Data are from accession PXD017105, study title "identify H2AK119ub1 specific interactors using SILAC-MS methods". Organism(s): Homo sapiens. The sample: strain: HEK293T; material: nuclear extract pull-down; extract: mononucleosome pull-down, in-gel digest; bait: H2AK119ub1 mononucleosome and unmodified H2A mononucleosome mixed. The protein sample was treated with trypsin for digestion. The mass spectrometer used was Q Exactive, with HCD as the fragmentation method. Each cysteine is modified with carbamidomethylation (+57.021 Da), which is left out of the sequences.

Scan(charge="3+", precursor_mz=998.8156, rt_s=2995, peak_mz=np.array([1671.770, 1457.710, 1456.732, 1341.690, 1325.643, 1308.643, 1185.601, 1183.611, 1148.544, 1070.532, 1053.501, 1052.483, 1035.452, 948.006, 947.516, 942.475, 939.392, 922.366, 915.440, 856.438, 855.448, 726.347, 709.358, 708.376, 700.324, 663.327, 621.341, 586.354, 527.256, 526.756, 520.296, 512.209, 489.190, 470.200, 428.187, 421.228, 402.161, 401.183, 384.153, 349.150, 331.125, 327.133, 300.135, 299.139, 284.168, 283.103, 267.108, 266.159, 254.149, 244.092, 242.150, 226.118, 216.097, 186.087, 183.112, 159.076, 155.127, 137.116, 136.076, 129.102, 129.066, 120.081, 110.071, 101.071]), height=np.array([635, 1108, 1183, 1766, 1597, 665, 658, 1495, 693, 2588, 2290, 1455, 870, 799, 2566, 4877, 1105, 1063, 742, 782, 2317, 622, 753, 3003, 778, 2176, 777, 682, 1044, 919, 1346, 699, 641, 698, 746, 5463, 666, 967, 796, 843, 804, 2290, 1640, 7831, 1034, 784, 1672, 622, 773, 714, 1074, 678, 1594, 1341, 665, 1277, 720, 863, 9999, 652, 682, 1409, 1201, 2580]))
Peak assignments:
ion	m/z
y1 +K[Label:13C(6)15N(2)]	155.127
y2 +E	284.168
y3 +H	421.228
y4 +V	520.296
y5 +T	621.341
y6 +S	708.376
y7 +F	855.448
y8 +S	942.475
y9 +Q	1070.532
y10 +L	1183.611
y12 +GT	1341.690
y13 +D	1456.732
y17++	915.440
b2 +YY	327.133
b3 +G	384.153
b4 +Q	512.209
b8	939.392
b9 +I	1052.483
y1-H2O	137.116
y2-H2O	266.159
y9-NH3	1053.501
y9-NH3++	527.256
y25-H2O++	1325.643
b8-NH3	922.366
b9-NH3	1035.452
b10-NH3	1148.544
a2	299.139
int(SA)	159.076
int(GQ)	186.087
int(SQ)	216.097
int(QI)	242.150
int(QD)	244.092
int(HE)	267.108
int(SQD)	331.125
int(YGQ)	349.150
int(ASQD)	402.161
int(QNGQ)	428.187
imm(Q)	101.071
imm(H)	110.071
imm(F)	120.081
imm(Y)	136.076
Matches:
1. YYGQNGQQILSASQDGTLQSFSTVHEK[Label:13C(6)15N(2)], high
Formula: C123[13C]6H196N34[15N]2O46
Precursor error: +0.1 ppm
Protein match: WD repeat-containing protein 36 (WDR36, Q8NI36)
Order not fixed by the main ion series: N5-Q8, S11-Q14, G16-T17